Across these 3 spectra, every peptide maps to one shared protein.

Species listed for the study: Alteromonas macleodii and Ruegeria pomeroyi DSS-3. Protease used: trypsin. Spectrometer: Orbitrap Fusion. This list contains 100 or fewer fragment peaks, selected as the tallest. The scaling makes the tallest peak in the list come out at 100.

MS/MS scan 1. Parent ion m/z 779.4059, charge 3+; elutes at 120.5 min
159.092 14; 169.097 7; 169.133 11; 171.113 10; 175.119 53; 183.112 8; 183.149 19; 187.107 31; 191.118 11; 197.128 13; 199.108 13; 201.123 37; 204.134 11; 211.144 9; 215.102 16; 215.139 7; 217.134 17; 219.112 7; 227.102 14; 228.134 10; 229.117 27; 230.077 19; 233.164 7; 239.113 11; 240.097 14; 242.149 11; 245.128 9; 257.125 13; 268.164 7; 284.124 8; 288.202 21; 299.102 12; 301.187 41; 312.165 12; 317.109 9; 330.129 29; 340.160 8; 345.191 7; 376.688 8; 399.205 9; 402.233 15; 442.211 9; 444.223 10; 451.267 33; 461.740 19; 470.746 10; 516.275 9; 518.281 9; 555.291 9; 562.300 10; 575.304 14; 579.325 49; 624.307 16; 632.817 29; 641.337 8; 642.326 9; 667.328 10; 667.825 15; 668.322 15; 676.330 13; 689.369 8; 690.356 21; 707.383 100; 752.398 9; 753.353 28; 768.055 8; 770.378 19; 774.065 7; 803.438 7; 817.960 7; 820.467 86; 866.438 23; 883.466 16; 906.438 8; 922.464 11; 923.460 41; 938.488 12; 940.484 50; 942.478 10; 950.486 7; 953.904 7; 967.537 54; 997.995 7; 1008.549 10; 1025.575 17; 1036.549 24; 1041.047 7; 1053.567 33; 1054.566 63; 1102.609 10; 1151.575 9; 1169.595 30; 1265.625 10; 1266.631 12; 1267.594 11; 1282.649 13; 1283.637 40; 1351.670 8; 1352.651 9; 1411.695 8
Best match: QQLRDELGLNDSFLQQYIR
Chance of being right: 99%
Identified fragments: 171.11: internal-LG, 175.12: y1, 228.13: internal-LN, 230.08: internal-ND, 239.11: b2-H2O, 240.10: b2-NH3, 242.15: internal-QL, 257.13: b2, 288.20: y2, 312.17: b5-H2O++, 317.11: internal-NDS, 376.69: b6-H2O++, 451.27: y3, 461.74: b8-H2O++, 470.75: b8++, 518.28: b9-H2O++, 562.30: y4-NH3, 575.30: b10-H2O++, 579.33: y4, 624.31: b5-NH3, 632.82: b11-H2O++, 641.34: b5, 642.33: y10++, 676.33: b12-H2O++, 690.36: y5-NH3, 707.38: y5, 753.35: b6-NH3, 770.38: b6, 803.44: y6-NH3, 820.47: y6, 866.44: b7-NH3, 883.47: b7, 923.46: b8-NH3, 940.48: b8, 967.54: y7, 1025.58: a9, 1036.55: b9-NH3, 1053.57: b9, 1054.57: y8, 1151.58: y9-H2O, 1169.60: y9, 1282.65: b11, 1283.64: y10, 1351.67: b12-H2O, 1352.65: b12-NH3
Probably co-isolated: EVLPEGWLSADTVWHVNPTGK, 3+, precursor 779.06. Ions: 204.13: y2, 229.12: b2, 402.23: y4, 516.28: y5, 938.49: y8, 1411.70: y13

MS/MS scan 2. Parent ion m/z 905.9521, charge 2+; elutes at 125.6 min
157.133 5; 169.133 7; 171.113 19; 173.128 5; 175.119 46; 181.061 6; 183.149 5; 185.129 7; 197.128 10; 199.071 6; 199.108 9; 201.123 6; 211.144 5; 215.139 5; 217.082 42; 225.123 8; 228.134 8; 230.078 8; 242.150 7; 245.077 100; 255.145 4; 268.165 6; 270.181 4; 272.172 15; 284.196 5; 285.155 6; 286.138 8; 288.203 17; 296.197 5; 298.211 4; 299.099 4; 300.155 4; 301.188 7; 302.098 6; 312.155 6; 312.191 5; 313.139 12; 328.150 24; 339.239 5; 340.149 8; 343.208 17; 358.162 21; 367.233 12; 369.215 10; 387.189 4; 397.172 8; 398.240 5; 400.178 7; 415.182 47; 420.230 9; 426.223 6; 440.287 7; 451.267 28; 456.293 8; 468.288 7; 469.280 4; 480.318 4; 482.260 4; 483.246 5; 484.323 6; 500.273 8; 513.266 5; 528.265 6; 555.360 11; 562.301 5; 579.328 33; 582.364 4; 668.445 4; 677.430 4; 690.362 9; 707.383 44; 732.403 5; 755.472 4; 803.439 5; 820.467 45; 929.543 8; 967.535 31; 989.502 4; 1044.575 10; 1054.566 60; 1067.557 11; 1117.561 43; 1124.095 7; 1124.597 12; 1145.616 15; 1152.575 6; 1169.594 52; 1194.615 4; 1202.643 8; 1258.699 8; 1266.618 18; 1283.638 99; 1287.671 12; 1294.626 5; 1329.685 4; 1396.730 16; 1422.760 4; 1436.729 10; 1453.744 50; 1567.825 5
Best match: DELGLNDSFLQQYIR
Chance of being right: 99%
Identified fragments: 171.11: internal-LG, 175.12: y1, 217.08: a2, 228.13: internal-LN, 230.08: internal-ND, 242.15: internal-LQ, 245.08: b2, 284.20: internal-LGL, 285.16: internal-GLN, 288.20: y2, 300.16: internal-ELG, 340.15: b3-H2O, 358.16: b3, 387.19: a4, 397.17: b4-H2O, 398.24: internal-LGLN, 415.18: b4, 451.27: y3, 500.27: a5, 528.27: b5, 562.30: y4-NH3, 579.33: y4, 690.36: y5-NH3, 707.38: y5, 803.44: y6-NH3, 820.47: y6, 967.54: y7, 1054.57: y8, 1152.58: y9-NH3, 1169.59: y9, 1266.62: y10-NH3, 1283.64: y10, 1396.73: y11, 1436.73: y12-NH3, 1453.74: y12
Probably co-isolated: TPLGVIGVIYESRPNVTADAGALC[Carbamidomethyl]LK, 3+, precursor 905.49. Ions: 199.11: b2, 312.19: b3, 369.22: b4, 420.23: y3, 732.40: y7, 1329.69: y13

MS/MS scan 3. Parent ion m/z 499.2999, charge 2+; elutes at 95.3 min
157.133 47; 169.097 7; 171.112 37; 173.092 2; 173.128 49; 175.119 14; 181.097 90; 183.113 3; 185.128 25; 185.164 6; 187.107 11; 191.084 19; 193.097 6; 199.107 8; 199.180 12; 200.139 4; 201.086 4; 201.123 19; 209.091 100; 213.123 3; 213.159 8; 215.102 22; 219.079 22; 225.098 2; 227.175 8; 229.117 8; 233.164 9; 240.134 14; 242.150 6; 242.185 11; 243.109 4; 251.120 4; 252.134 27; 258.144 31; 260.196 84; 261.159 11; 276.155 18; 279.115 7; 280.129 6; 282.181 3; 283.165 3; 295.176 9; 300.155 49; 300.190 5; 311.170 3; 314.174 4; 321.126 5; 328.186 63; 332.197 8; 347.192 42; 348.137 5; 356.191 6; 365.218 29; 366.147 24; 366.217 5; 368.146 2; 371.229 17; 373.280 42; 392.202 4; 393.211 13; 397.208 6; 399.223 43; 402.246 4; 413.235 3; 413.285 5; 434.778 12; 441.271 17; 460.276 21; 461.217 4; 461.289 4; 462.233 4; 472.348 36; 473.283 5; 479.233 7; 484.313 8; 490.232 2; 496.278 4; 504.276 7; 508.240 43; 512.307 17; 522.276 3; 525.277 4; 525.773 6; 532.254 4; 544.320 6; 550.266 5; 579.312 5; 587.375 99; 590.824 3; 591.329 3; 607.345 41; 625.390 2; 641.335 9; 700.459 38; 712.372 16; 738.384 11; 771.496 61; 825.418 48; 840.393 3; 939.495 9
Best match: EPALDVILK
Chance of being right: 99%
Identified fragments: 199.11: a2, 209.09: b2-H2O, 242.19: y2-H2O, 260.20: y2, 280.13: b3-H2O, 282.18: internal-PAL, 300.16: internal-ALD, 328.19: internal-LDV, 373.28: y3, 393.21: b4-H2O, 397.21: internal-PALD, 399.22: internal-ALDV, 434.78: y8++, 441.27: internal-LDVI, 472.35: y4, 496.28: internal-PALDV, 508.24: b5-H2O, 587.38: y5, 700.46: y6, 771.50: y7
Probably co-isolated: GLSMFLAEK, 2+, precursor 498.26. Ions: 171.11: b2, 258.14: b3, 276.16: y2, 347.19: y3, 460.28: y4, 607.35: y5, 738.38: y6, 825.42: y7

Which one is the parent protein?
Oligopeptide/dipeptide ABC transporter, permease protein (SPO3775, Q5LLZ0, Ruegeria pomeroyi).

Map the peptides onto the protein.
QQLRDELGLNDSFLQQYIR (48-66), DELGLNDSFLQQYIR (52-66), EPALDVILK (84-92).

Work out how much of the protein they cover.
9%, that is 28 of 326 residues.